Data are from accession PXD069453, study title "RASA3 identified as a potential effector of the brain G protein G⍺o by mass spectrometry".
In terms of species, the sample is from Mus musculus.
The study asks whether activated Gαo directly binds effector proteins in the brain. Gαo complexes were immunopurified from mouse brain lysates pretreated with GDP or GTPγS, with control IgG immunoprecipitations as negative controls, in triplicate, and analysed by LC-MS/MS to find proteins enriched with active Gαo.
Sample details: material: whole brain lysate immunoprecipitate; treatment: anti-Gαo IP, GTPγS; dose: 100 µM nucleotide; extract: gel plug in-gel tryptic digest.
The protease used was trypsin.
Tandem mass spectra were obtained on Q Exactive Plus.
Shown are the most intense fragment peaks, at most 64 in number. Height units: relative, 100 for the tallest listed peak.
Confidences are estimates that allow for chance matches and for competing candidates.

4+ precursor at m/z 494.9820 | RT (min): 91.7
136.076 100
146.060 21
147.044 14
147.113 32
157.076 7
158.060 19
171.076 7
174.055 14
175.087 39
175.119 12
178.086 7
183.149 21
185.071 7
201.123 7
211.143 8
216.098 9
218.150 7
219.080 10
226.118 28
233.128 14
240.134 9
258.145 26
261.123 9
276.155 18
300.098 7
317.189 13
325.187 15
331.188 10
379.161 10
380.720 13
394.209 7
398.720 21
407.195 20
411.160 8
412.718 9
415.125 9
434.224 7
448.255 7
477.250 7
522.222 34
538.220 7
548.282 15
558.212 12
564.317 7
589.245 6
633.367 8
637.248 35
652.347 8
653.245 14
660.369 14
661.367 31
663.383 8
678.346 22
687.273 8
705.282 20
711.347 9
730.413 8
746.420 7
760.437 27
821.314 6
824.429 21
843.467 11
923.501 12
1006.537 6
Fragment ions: 147.113 = y1 | 276.155 = y2 | 538.220 = y4 | 653.245 = y5 | 261.123 = b2 | 923.501 = b8 | 258.145 = y2-H2O | 589.245 = y5-CH4SO | 821.314 = y6-H2O | 411.160 = y6-H2O++ | 1006.537 = b9-H2O | 711.347 = b12-H2O++ | 233.128 = a2 | 136.076 = Y immonium
Hits: {"YPIEHGIITNWDDM[Oxidation]EK": "80%", "YPIEHGIITNW[Oxidation]DDMEK": "10%"}